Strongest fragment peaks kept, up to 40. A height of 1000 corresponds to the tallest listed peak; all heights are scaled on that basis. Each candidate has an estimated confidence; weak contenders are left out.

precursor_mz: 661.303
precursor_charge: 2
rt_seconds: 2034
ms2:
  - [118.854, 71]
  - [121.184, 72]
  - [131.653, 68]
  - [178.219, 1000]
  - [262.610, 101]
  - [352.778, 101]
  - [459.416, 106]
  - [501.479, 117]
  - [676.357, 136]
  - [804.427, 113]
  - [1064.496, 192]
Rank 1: EQMEQMK(gg)QR 90%
Mods: a diglycine remnant of ubiquitin on K7 | Formula: C51H88N18O19S2 | Calculated mass: 1320.5915 Da | Share of listed intensity explained: 21% | Cleavages seen: 3 of 8 | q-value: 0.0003 | Protein match: Protein FAM50A (FAM50A, Q14320) | Protein positions: 26-34 | Measured neutral mass: 1320.591 Da
What each peak is: y4 = 676.36, y5 = 804.43, y7 = 1064.50

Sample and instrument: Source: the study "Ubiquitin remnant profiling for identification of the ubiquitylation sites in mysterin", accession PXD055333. Source organism: Homo sapiens. Recorded for this sample: strain: HEK293T; material: cells; genotype: mysterin RING finger mutant (H4014N) overexpression; extract: K-ε-GG ubiquitin remnant peptide enrichment. The peptides come from proteins digested with trypsin. Fragmentation by HCD; spectra measured on Orbitrap Fusion Lumos.